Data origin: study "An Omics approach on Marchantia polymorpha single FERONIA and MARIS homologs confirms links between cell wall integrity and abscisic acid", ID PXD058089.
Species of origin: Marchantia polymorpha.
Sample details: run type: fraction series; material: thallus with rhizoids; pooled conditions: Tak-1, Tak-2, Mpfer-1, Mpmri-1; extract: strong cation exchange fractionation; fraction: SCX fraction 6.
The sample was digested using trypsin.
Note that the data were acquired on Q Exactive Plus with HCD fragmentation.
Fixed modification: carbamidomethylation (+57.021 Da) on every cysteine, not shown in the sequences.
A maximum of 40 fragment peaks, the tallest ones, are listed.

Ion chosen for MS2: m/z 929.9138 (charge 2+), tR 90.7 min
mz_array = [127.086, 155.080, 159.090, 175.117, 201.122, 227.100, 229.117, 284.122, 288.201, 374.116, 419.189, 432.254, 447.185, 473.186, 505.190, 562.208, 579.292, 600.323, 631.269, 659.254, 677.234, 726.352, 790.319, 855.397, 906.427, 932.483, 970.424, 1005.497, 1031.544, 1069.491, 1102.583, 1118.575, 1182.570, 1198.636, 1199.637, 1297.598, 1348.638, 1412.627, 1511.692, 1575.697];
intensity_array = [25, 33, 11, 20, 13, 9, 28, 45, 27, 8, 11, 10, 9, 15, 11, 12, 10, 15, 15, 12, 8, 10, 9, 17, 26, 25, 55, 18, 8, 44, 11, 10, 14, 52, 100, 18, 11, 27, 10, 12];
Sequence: GPEYDDLVDEFM[Oxidation]SAVR (confidence 99%)
Modifications: oxidation on M12 | Formula: C80H119N19O30S | Calculated mass: 1857.8091 Da | Error: +2.1 ppm | Intensity explained: 62% | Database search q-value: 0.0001 | Observed mass: 1857.813 Da | Stretches of unproven order: G1-P2, S13-V15
Assignments: 127.086 -> a2, 155.080 -> b2, 175.117 -> y1, 201.122 -> internal DL-CO, 227.100 -> internal PE, 229.117 -> internal DL, 284.122 -> b3, 419.189 -> a4, 432.254 -> y4, 447.185 -> b4, 505.190 -> internal PEYD, 562.208 -> b5, 579.292 -> y5, 677.234 -> b6, 726.352 -> y6, 790.319 -> b7, 855.397 -> y7, 906.427 -> y8-CH4SO, 970.424 -> y8, 1005.497 -> y9-CH4SO, 1069.491 -> y9, 1118.575 -> y10-CH4SO, 1182.570 -> y10, 1297.598 -> y11, 1412.627 -> y12, 1511.692 -> y13-CH4SO, 1575.697 -> y13